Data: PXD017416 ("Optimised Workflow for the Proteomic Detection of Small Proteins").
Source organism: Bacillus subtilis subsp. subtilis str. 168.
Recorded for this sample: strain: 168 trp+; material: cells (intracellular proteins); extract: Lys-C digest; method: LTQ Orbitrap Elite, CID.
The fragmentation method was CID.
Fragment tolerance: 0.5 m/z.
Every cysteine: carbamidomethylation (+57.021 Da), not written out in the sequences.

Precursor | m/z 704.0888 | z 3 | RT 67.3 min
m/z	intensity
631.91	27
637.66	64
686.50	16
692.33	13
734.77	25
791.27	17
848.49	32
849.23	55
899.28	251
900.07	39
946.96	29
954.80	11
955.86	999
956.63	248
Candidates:
* TVITDITELIGNTPLLRLK | 0.90
PTMs: none
Calculated monoisotopic mass: 2109.2409 Da
Precursor error: +1.7 ppm
Share of listed intensity explained: 72%
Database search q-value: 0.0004
Neutral mass: 2109.245 Da
Order taken from the database: T1-V2, T4-K19
Annotation:
y16++	899.28
y17++	955.86
y17+++	637.66